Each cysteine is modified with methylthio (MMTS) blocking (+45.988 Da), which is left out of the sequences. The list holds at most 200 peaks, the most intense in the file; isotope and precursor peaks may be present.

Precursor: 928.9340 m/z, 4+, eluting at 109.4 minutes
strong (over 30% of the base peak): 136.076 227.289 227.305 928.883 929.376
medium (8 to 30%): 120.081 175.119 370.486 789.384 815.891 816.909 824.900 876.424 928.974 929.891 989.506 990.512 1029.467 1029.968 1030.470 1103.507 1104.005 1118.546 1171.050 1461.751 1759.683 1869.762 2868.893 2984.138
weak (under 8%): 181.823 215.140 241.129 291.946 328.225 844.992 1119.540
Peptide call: LNHGTWHVGPLFSDSYMDFYNLELSNTNAVDR - 60%; else other - 40%
Measured neutral mass: 3711.707 Da
Annotation: 120.081: immonium F, 136.076: immonium Y, 175.119: y1, 789.384: y7, 815.891: b15-H2O 2+, 824.900: b15 2+, 876.424: y8, 989.506: y9, 990.512: y9 iso1, 1029.467: b18 2+, 1029.968: b18 2+ iso1, 1030.470: b18 2+ iso2, 1118.546: y10, 1119.540: y10 iso1

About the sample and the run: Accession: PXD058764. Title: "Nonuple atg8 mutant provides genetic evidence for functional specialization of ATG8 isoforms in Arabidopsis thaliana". The material is from Arabidopsis thaliana. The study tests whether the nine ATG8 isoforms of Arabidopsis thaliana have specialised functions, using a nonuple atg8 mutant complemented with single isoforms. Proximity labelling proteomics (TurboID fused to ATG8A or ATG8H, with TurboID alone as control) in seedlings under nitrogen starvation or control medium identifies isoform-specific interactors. Digestion of the proteins employed trypsin. Instrument: Orbitrap Exploris 480; fragmentation: HCD.